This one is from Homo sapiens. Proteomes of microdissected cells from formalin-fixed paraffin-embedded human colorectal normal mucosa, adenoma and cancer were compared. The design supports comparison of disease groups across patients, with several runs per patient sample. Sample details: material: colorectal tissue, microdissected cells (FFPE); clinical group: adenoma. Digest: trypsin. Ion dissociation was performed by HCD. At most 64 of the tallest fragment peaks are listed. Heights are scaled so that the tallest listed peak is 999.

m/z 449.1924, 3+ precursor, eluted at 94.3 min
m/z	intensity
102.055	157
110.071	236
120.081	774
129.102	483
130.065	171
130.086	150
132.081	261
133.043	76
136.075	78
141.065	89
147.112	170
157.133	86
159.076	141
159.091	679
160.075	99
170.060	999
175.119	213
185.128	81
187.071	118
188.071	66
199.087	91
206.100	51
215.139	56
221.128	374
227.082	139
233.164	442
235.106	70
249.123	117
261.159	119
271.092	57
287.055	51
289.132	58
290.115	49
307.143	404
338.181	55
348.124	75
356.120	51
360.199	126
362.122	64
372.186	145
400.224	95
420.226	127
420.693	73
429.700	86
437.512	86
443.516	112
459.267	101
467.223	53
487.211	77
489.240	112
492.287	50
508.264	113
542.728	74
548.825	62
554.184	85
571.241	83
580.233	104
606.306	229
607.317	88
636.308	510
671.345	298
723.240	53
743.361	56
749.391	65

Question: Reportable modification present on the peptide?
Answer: Yes, namely deamidation on N5 and carbamidomethylation on C9.

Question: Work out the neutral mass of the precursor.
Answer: Result 1344.555 Da; calc: (m/z − 1.00728) × 3.

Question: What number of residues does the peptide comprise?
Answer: Length: 10 residues.

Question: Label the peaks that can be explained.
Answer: 159.091 is immonium W; 129.102 is y1-H2O; 307.143 is y2; 110.071 is immonium H; 606.306 is y4; 147.112 is y1; 102.055 is immonium E; 130.086 is y1-NH3; 372.186 is y5(2+); 420.226 is y3; 443.516 is precursor-NH3(3+); 429.700 is y6(2+); 571.241 is y9-H2O(2+); 487.211 is y7(2+); 133.043 is immonium C(cam); 542.728 is y8-H2O(2+); 362.122 is b6-NH3(2+); 289.132 is y2-H2O; 743.361 is y5; 723.240 is b6-NH3; 290.115 is y2-NH3

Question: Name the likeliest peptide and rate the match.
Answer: WGEDN(deam)HWIC(cam)K
Certainty: near certain, 99%

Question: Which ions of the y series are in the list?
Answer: y1, y2, y3, y4, y5, y6 and y7.

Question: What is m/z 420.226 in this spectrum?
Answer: The signal at m/z 420.226 corresponds to y3, namely the last 3 residues (ICK), charge 1+.

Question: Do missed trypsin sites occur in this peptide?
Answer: Missed sites: 0.

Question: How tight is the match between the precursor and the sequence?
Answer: Calculated m/z 449.1925 implies an error of -0.3 ppm.